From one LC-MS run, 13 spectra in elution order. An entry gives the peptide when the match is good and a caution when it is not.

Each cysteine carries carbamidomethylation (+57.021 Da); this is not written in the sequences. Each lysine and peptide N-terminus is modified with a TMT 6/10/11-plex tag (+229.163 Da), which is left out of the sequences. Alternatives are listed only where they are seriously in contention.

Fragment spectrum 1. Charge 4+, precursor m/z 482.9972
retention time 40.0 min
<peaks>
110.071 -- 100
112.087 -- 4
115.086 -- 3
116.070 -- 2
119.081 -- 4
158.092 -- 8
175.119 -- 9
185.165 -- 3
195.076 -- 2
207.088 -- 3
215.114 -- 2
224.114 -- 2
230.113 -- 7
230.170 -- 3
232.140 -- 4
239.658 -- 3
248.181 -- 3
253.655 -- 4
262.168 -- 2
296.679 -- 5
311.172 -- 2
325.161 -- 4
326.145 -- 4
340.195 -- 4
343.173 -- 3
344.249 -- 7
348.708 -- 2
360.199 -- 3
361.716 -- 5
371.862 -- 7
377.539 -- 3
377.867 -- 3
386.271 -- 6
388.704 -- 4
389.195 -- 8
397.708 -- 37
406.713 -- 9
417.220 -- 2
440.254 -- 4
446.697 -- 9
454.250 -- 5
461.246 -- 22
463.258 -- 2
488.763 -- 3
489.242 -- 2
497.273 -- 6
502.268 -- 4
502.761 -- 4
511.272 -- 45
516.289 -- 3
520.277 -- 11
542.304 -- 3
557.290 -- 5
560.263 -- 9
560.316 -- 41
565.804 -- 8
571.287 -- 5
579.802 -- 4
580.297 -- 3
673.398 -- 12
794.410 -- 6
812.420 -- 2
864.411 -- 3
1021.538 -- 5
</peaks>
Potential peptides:
  RHS[Phospho]SDINHLVTQGR (fairly high, 90%)
  RHSS[Phospho]DINHLVTQGR (very low, 10%)
The site of the modification is ambiguous.
Molecular formula: C74[13C]4H131N27[15N]O27P | Matched intensity: 71%
Peak identities, taking the likeliest candidate:
175.119: y1
232.140: y2
360.199: y3
461.246: y4
560.316: y5
673.398: y6
386.271: b1
262.168: b2^2
446.697: b5^2
560.263: b7^2
158.092: y1-NH3
215.114: y2-NH3
343.173: y3-NH3
542.304: y5-H2O
253.655: b2-NH3^2
296.679: b3-H3PO4^2
340.195: b4-H3PO4^2
794.410: b5-H3PO4
397.708: b5-H3PO4^2
454.250: b6-H3PO4^2
1021.538: b7-H3PO4
511.272: b7-H3PO4^2
579.802: b8-H3PO4^2
230.113: int. TQ
110.071: imm. H
112.087: imm. R-NH3
230.170: cleaved tag

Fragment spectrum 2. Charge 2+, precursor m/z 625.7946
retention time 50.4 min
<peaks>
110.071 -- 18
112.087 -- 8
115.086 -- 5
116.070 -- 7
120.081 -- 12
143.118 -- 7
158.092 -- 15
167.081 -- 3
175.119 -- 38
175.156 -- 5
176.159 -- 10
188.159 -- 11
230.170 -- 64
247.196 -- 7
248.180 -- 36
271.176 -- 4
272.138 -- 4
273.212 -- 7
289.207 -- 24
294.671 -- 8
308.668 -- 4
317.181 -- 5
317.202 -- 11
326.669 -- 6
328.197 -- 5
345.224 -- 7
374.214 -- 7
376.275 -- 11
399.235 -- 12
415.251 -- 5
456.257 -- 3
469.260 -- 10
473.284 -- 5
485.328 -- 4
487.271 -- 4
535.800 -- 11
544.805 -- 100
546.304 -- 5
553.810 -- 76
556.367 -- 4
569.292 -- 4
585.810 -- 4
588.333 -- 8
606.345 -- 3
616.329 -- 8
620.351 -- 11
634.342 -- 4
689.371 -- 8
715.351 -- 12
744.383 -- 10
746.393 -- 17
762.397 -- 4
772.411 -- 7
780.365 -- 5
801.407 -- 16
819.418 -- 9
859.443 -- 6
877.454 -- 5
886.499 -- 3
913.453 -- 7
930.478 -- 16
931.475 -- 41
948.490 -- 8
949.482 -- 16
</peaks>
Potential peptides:
  SM[Oxidation]S[Phospho]FQGIR (high, 98%)
Molecular formula: C47[13C]4H85N13[15N]O18PS | Matched intensity: 26%
Peak identities:
175.119: y1
345.224: y3
473.284: y4
620.351: y5
317.202: b1
158.092: y1-NH3
271.176: y2-NH3
328.197: y3-NH3
456.257: y4-NH3
689.371: y6-H3PO4
289.207: a1
112.087: imm. R-NH3
120.081: imm. F
230.170: cleaved tag

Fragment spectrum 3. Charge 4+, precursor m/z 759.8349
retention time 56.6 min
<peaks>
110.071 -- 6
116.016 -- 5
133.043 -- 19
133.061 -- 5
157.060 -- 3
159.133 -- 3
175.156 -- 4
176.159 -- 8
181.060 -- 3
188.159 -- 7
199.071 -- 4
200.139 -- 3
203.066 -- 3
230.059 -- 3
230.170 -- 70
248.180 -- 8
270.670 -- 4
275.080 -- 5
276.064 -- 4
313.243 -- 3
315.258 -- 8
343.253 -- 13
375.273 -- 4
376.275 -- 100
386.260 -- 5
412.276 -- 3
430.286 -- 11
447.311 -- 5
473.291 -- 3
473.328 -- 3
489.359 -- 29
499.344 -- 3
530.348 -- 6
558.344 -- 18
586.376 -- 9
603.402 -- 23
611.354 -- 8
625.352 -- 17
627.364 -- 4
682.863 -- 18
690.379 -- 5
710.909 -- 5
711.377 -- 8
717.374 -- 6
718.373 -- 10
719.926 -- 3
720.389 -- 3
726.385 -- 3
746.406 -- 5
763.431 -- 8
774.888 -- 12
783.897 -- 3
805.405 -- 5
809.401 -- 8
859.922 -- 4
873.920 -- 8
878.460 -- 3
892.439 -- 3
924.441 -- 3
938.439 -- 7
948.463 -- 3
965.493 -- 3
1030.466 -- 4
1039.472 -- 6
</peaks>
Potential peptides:
  LSQCSSKDS[Phospho]DS[Phospho]EESDCNIK (fairly high, 90%)
  LSQCSSKDS[Phospho]DSEES[Phospho]DCNIK (very low, 5%)
The site of the modification is ambiguous.
Molecular formula: C107[13C]12H199N28[15N]3O52P2S2 | Matched intensity: 72%
Peak identities, taking the likeliest candidate:
376.275: y1
489.359: y2
603.402: y3
763.431: y4
878.460: y5
965.493: y6
343.253: b1
430.286: b2
558.344: b3
718.373: b4
805.405: b5
892.439: b6
625.352: b7^2
682.863: b8^2
586.376: y3-NH3
746.406: y4-NH3
948.463: y6-NH3
412.276: b2-H2O
717.374: b9-H3PO4^2
774.888: b10-H3PO4^2
315.258: a1
530.348: a3
690.379: a4
203.066: int. SD
275.080: int. CN
276.064: int. DC
473.291: int. KD
133.043: imm. C(cam)
230.170: cleaved tag

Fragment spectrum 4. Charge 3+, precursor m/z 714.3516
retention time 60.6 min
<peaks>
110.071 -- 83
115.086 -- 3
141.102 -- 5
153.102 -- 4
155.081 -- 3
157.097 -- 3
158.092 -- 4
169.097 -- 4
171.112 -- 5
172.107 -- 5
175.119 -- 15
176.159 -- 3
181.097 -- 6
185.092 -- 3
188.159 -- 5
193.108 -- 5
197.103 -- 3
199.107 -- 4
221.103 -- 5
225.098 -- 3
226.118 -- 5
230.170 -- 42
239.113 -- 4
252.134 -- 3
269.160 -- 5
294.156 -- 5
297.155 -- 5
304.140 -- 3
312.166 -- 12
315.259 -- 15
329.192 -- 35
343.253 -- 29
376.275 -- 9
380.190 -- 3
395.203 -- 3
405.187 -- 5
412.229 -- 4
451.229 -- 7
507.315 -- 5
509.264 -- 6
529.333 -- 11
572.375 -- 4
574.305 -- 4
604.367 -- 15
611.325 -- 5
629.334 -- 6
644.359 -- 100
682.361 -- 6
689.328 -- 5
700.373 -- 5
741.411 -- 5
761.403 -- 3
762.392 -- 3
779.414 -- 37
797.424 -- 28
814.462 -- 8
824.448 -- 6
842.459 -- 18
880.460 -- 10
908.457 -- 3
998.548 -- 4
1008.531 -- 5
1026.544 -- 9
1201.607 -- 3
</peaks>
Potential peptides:
  IWDPTPSHT[Phospho]PAGAATPGR (fairly high, 95%)
  IWDPTPSHTPAGAAT[Phospho]PGR (very low, 5%)
The site of the modification is ambiguous.
Molecular formula: C89[13C]4H143N25[15N]O30P | Matched intensity: 83%
Peak identities, taking the likeliest candidate:
175.119: y1
329.192: y3
629.334: y7
700.373: y8
797.424: y9
343.253: b1
529.333: b2
644.359: b3
741.411: b4
842.459: b5
1026.544: b7
158.092: y1-NH3
312.166: y3-NH3
412.229: y4-H2O
611.325: y7-H2O
682.361: y8-H2O
779.414: y9-H2O
880.460: y10-H3PO4
509.264: y11-H3PO4^2
1201.607: y13-H3PO4
824.448: b5-H2O
1008.531: b7-H2O
315.259: a1
814.462: a5
998.548: a7
141.102: int. PA-CO
155.081: int. PG
157.097: int. PS-CO
169.097: int. PA
171.112: int. PT-CO
181.097: int. PT-H2O
185.092: int. PS
197.103: int. SH-CO
199.107: int. PT
225.098: int. SH
226.118: int. PAG
297.155: int. PAGA
110.071: imm. H
230.170: cleaved tag

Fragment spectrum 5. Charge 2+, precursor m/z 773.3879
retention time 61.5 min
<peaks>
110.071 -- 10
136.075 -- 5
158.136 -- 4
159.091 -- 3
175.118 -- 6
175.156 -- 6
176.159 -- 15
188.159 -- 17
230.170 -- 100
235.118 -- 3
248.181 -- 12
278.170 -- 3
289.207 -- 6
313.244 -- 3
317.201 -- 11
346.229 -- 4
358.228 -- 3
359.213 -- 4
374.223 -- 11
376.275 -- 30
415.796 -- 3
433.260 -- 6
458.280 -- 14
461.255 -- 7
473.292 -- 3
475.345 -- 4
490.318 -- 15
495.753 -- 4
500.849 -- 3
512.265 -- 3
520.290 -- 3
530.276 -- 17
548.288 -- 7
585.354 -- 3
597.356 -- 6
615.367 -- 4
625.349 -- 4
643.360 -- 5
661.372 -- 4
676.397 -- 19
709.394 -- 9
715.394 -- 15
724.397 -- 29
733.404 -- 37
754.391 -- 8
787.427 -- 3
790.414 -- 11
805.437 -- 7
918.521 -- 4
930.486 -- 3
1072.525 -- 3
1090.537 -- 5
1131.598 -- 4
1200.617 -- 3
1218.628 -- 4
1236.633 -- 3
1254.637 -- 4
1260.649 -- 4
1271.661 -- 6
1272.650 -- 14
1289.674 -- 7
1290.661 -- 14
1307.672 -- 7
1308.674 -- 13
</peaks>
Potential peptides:
  SGSS[Phospho]LEWNK (high, 98%)
Molecular formula: C59[13C]8H107N14[15N]2O23P | Matched intensity: 47%
Peak identities:
376.275: y1
490.318: y2
676.397: y3
805.437: y4
918.521: y5
317.201: b1
374.223: b2
461.255: b3
473.292: y2-NH3
787.427: y4-H2O
1131.598: y8-H3PO4
530.276: b4-H3PO4
643.360: b5-H3PO4
1072.525: b8-H3PO4
289.207: a1
346.229: a2
433.260: a3
724.397: precursor-H3PO4^2
159.091: imm. W
230.170: cleaved tag

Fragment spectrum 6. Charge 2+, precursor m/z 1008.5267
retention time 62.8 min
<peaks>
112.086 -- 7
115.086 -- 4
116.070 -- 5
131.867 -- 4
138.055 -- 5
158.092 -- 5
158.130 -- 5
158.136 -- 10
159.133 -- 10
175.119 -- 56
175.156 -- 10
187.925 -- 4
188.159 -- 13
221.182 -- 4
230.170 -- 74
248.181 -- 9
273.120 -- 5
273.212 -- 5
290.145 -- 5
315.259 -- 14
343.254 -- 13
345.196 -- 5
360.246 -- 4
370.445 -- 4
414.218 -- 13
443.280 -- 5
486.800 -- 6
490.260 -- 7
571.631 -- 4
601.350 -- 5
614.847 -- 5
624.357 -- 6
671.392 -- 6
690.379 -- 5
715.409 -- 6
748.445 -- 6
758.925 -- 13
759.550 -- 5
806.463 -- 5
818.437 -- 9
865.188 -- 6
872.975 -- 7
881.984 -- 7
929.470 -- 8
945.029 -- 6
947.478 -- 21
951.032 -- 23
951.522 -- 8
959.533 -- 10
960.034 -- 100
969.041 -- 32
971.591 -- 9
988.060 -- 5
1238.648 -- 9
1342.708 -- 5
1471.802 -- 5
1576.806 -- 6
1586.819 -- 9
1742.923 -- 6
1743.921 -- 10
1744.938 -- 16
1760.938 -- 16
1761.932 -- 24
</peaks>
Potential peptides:
  LSKS[Phospho]DEQLSSLDR (low, 50%)
  LS[Phospho]KSDEQLSSLDR (low, 45%)
The site of the modification is ambiguous.
Peak identities, taking the likeliest candidate:
175.119: y1
290.145: y2
490.260: y4
690.379: y6
818.437: y7
947.478: y8
343.254: b1
158.092: y1-NH3
273.120: y2-NH3
929.470: y8-H2O
971.591: b5-H3PO4
614.847: b7-H3PO4^2
671.392: b8-H3PO4^2
315.259: a1
759.550: a3
959.533: precursor-H3PO4^2
112.086: imm. R-NH3
230.170: cleaved tag

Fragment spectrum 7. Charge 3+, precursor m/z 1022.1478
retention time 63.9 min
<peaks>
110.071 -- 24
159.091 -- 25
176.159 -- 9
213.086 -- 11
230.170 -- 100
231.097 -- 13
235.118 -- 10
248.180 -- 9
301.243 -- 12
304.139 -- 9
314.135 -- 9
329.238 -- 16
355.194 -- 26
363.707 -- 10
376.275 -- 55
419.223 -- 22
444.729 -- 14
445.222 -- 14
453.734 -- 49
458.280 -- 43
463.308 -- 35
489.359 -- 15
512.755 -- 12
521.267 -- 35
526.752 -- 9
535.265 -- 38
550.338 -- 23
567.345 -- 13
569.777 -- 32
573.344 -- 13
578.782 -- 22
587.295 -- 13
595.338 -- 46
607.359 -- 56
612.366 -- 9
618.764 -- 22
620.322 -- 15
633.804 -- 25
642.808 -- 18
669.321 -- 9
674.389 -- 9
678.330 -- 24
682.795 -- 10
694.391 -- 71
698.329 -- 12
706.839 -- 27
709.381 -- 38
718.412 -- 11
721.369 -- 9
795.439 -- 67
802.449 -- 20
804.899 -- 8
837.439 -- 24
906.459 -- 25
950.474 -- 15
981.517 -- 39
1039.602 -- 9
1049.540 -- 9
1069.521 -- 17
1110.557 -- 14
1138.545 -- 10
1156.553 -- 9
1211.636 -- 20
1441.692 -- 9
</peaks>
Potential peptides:
  VEHNQS[Phospho]YSQAGITETEWTSGSSK (high, 99%)
Molecular formula: C122[13C]8H201N32[15N]2O49P | Matched intensity: 72%
Peak identities:
376.275: y1
463.308: y2
550.338: y3
607.359: y4
694.391: y5
795.439: y6
981.517: y7
1110.557: y8
1441.692: y11
329.238: b1
458.280: b2
595.338: b3
709.381: b4
355.194: b4^2
837.439: b5
419.223: b5^2
906.459: b6-H3PO4
453.734: b6-H3PO4^2
1069.521: b7-H3PO4
535.265: b7-H3PO4^2
1156.553: b8-H3PO4
578.782: b8-H3PO4^2
618.764: b8-H2O^2
642.808: b9-H3PO4^2
682.795: b9-H2O^2
678.330: b10-H3PO4^2
706.839: b11-H3PO4^2
301.243: a1
567.345: a3
213.086: int. TE-H2O
231.097: int. TE
110.071: imm. H
159.091: imm. W
230.170: cleaved tag

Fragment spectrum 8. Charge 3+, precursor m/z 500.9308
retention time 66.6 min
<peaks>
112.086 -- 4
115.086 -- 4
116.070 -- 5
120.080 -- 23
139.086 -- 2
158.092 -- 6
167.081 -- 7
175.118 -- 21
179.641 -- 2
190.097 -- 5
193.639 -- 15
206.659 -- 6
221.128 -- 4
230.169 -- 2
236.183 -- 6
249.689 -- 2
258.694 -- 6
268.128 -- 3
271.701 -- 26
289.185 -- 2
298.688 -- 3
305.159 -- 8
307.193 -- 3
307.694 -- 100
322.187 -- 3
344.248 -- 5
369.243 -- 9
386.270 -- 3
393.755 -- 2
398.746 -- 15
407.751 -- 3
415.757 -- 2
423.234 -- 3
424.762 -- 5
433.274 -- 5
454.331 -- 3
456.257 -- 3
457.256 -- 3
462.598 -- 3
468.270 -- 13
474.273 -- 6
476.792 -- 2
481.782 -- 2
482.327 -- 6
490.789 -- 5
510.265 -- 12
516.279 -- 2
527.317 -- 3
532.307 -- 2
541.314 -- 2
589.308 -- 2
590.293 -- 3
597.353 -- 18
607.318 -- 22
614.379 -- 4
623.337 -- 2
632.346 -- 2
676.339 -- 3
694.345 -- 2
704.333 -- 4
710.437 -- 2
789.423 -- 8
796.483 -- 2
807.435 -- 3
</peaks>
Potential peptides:
  RIDIS[Phospho]PSTFR (high, 99%)
Molecular formula: C60[13C]4H107N17[15N]O21P | Matched intensity: 66%
Peak identities:
175.118: y1
322.187: y2
423.234: y3
510.265: y4
607.318: y5
386.270: b1
193.639: b1^2
614.379: b3
307.694: b3^2
158.092: y1-NH3
305.159: y2-NH3
589.308: y5-H2O
676.339: y6-H3PO4
789.423: y7-H3PO4
482.327: b2-NH3
597.353: b3-NH3
298.688: b3-H2O^2
710.437: b4-NH3
796.483: b5-H3PO4
398.746: b5-H3PO4^2
490.789: b7-H3PO4^2
541.314: b8-H3PO4^2
468.270: precursor-H3PO4^3
112.086: imm. R-NH3
120.080: imm. F
230.169: cleaved tag

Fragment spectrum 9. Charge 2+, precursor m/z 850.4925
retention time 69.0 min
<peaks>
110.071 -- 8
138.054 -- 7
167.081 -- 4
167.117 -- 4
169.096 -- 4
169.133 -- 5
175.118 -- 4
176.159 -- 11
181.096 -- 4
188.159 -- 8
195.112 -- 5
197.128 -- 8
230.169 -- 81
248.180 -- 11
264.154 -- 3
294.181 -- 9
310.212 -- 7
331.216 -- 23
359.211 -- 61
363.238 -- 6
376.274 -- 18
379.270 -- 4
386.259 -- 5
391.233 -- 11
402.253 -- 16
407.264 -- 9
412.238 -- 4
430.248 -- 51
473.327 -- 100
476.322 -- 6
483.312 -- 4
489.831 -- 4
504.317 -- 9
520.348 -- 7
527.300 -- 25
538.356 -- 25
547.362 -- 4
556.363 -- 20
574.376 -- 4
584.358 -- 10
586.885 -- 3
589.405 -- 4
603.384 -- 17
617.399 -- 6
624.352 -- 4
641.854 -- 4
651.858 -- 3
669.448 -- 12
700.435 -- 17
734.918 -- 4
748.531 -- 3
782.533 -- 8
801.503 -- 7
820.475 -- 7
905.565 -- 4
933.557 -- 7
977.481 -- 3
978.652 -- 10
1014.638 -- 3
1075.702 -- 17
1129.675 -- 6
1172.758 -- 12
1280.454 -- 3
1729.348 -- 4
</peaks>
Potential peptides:
  EAPPPVLLT[Phospho]PK (high, 99%)
Molecular formula: C71[13C]8H133N14[15N]2O22P | Matched intensity: 78%
Peak identities:
376.274: y1
473.327: y2
359.211: b1
430.248: b2
527.300: b3
624.352: b4
820.475: b6
933.557: b7
556.363: y3-H3PO4
669.448: y4-H3PO4
782.533: y5-H3PO4
978.652: y7-H3PO4
489.831: y7-H3PO4^2
1075.702: y8-H3PO4
538.356: y8-H3PO4^2
1172.758: y9-H3PO4
586.885: y9-H3PO4^2
412.238: b2-H2O
1129.675: b9-H3PO4
331.216: a1
402.253: a2
905.565: a7
801.503: precursor-H3PO4^2
167.117: int. PP-CO
169.096: int. AP
169.133: int. PV-CO
195.112: int. PP
197.128: int. PV
294.181: int. PPV
310.212: int. PVL
391.233: int. PPPV
407.264: int. PPVL
504.317: int. PPPVL
520.348: int. PPVLL
617.399: int. PPPVLL
230.169: cleaved tag

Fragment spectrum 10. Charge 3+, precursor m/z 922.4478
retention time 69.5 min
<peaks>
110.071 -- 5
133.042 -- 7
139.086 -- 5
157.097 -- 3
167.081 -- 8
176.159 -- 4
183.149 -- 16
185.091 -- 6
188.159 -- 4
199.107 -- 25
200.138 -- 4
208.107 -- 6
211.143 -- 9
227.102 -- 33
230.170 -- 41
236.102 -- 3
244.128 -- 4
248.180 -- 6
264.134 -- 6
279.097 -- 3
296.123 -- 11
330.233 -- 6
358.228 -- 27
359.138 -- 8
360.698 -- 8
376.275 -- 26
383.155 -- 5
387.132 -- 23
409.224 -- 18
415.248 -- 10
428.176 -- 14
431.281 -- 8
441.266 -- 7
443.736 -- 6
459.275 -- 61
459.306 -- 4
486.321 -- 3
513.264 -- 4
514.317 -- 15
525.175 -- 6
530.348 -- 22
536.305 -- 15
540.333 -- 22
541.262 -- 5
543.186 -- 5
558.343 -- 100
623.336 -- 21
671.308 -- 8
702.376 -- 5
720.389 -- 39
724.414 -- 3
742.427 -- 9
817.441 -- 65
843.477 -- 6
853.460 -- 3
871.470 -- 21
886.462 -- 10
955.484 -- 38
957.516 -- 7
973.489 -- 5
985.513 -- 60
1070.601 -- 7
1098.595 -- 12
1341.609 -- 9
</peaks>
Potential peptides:
  QTVPSENIPLPECSS[Phospho]PPSCK (high, 98%)
Molecular formula: C109[13C]8H192N27[15N]2O41PS2 | Matched intensity: 82%
Peak identities:
376.275: y1
536.305: y2
623.336: y3
720.389: y4
360.698: y4^2
817.441: y5
409.224: y5^2
358.228: b1
459.275: b2
558.343: b3
742.427: b5
871.470: b6
985.513: b7
1098.595: b8
702.376: y4-H2O
886.462: y6-H3PO4
443.736: y6-H3PO4^2
973.489: y7-H3PO4
441.266: b2-H2O
540.333: b3-H2O
724.414: b5-H2O
853.460: b6-H2O
330.233: a1
431.281: a2
530.348: a3
843.477: a6
957.516: a7
1070.601: a8
157.097: int. PS-CO
167.081: int. PS-H2O
183.149: int. IP-CO
185.091: int. PS
199.107: int. PE-CO
211.143: int. IP
227.102: int. PE
387.132: int. PEC
428.176: int. PSEN
541.262: int. PSENI
133.042: imm. C(cam)
230.170: cleaved tag

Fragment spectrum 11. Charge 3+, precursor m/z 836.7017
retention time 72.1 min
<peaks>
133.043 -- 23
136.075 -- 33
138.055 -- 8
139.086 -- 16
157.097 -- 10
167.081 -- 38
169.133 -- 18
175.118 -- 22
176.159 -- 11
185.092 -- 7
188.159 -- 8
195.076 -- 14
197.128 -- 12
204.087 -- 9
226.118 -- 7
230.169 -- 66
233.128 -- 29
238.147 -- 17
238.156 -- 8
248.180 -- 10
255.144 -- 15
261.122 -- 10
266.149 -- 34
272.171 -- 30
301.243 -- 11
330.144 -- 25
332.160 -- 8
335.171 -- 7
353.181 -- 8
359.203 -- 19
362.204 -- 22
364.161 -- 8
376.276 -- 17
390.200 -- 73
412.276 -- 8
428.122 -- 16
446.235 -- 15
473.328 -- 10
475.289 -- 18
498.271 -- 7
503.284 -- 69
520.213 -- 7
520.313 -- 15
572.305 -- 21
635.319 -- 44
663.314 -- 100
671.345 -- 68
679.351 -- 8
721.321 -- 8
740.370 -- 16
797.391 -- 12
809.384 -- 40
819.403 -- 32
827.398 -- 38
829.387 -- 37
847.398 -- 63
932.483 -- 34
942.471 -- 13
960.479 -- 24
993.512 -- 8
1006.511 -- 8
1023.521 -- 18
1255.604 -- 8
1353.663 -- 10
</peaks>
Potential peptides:
  CICPSLPYS[Phospho]PVSS[Phospho]PQSSPR (fairly high, 85%)
  CICPSLPY[Phospho]SPVSS[Phospho]PQSSPR (very low, 15%)
The site of the modification is ambiguous.
Molecular formula: C98[13C]4H165N26[15N]O38P2S2 | Matched intensity: 73%
Peak identities, taking the likeliest candidate:
175.118: y1
272.171: y2
359.203: y3
446.235: y4
671.345: y6
390.200: b1
503.284: b2
663.314: b3
847.398: b5
960.479: b6
255.144: y2-NH3
740.370: y7-H3PO4
827.398: y8-H3PO4
1023.521: y10-H3PO4
829.387: b5-H2O
942.471: b6-H2O
362.204: a1
475.289: a2
635.319: a3
819.403: a5
932.483: a6
157.097: int. PS-CO
167.081: int. PS-H2O
169.133: int. PV-CO
185.092: int. PS
197.128: int. PV
226.118: int. PQ
233.128: int. PY-CO
261.122: int. PY
428.122: int. PYS[Phospho]
133.043: imm. C(cam)
136.075: imm. Y
230.169: cleaved tag

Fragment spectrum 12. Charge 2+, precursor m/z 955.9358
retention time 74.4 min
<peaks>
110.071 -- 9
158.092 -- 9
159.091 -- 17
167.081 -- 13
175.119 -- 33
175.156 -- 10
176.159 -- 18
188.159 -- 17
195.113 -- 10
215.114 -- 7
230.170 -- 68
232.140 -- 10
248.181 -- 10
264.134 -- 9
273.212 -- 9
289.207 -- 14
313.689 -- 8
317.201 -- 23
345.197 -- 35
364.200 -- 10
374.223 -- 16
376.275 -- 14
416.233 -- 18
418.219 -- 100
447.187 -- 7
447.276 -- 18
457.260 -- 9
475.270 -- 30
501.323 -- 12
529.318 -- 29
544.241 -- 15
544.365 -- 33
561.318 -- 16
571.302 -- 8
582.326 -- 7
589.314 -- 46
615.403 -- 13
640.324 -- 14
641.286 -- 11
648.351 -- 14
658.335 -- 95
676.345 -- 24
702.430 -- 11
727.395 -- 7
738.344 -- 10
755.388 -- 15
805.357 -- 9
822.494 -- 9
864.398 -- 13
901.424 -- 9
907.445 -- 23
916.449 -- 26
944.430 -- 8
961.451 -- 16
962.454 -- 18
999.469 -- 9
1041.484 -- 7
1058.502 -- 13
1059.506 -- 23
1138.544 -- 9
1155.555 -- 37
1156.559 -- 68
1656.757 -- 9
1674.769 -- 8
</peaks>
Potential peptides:
  SGTNS[Phospho]PPPPFSDWGR (high, 99%)
Molecular formula: C79[13C]4H121N21[15N]O28P | Matched intensity: 54%
Peak identities:
175.119: y1
232.140: y2
418.219: y3
864.398: y7
961.451: y8
1058.502: y9
1155.555: y10
317.201: b1
374.223: b2
475.270: b3
589.314: b4
158.092: y1-NH3
215.114: y2-NH3
944.430: y8-NH3
1041.484: y9-NH3
457.260: b3-H2O
571.302: b4-H2O
658.335: b5-H3PO4
755.388: b6-H3PO4
289.207: a1
447.276: a3
561.318: a4
195.113: int. PP
447.187: int. PFSD
544.241: int. PPFSD
159.091: imm. W
230.170: cleaved tag
962.454: y8 13C

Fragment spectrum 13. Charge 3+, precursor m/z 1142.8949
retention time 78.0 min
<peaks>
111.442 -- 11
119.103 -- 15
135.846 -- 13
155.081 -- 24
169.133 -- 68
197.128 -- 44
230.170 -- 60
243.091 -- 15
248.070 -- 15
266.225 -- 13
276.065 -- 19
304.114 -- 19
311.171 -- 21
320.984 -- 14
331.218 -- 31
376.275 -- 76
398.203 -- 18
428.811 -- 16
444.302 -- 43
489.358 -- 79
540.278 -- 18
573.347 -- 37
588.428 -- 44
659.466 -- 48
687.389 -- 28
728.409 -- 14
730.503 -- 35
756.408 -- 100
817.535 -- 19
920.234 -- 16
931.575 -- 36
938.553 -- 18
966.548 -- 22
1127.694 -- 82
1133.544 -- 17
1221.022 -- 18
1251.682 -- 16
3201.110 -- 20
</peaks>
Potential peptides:
  TLENS[Phospho]PISSCDTSDTEGPVPVNSAAVLK (high, 99%)
Molecular formula: C136[13C]8H239N34[15N]2O55PS | Matched intensity: 84%
Peak identities:
376.275: y1
489.358: y2
588.428: y3
659.466: y4
730.503: y5
817.535: y6
931.575: y7
1127.694: y9
331.218: b1
444.302: b2
573.347: b3
687.389: b4
756.408: b5-H3PO4
966.548: b7-H3PO4
1133.544: b8-H2O
155.081: int. GP
169.133: int. PV-CO
197.128: int. PV
248.070: int. SC
276.065: int. CD
304.114: int. DTS
311.171: int. PVN
398.203: int. PVNS
540.278: int. PVNSAA
230.170: cleaved tag

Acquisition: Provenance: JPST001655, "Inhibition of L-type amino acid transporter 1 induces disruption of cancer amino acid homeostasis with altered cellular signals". The sample material stems from Homo sapiens. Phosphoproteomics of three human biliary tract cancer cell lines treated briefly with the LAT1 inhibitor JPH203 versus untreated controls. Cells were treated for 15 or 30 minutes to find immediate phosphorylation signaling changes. The peptides result from digestion with trypsin. What were the spectra measured on? Q Exactive.